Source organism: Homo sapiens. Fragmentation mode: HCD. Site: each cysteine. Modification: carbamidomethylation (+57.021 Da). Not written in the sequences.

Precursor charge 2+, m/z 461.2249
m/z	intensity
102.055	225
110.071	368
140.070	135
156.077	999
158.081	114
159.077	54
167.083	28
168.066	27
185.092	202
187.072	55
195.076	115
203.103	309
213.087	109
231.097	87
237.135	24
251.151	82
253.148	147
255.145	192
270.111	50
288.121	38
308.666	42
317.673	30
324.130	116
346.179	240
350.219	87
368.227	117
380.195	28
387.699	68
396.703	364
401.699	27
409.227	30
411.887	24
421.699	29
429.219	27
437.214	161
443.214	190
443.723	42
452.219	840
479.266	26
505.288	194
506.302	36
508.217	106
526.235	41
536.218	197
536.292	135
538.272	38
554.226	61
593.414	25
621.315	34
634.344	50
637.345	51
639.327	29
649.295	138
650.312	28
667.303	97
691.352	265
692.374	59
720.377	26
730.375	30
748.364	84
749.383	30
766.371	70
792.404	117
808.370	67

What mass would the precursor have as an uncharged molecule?
Computed: 920.435 Da. Method: (m/z − 1.00728) × 2.

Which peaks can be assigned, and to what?
156.08 is y1 +H, 255.15 is y2 +V, 368.23 is y3 +L, 505.29 is y4 +H, 253.15 is y4^2, 317.67 is y5^2 +E, 691.35 is y6 +G, 346.18 is y6^2, 792.40 is y7 +T, 396.70 is y7^2, 231.10 is b2 +ET, 288.12 is b3 +G, 554.23 is b5 +EH, 667.30 is b6 +L, 766.37 is b7 +V, 237.14 is y2-H2O, 350.22 is y3-H2O, 308.67 is y5-H2O^2, 387.70 is y7-H2O^2, 213.09 is b2-H2O, 270.11 is b3-H2O, 649.30 is b6-H2O, 748.36 is b7-H2O, 102.06 is a1, 203.10 is a2, 452.22 is parent-H2O^2, 159.08 is int TG, 187.07 is int GE, 251.15 is int HL, 324.13 is int GEH, 380.20 is int EHL, 437.21 is int GEHL, 110.07 is H immonium

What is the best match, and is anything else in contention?
ETGEHLVH
Assignment confidence: 99%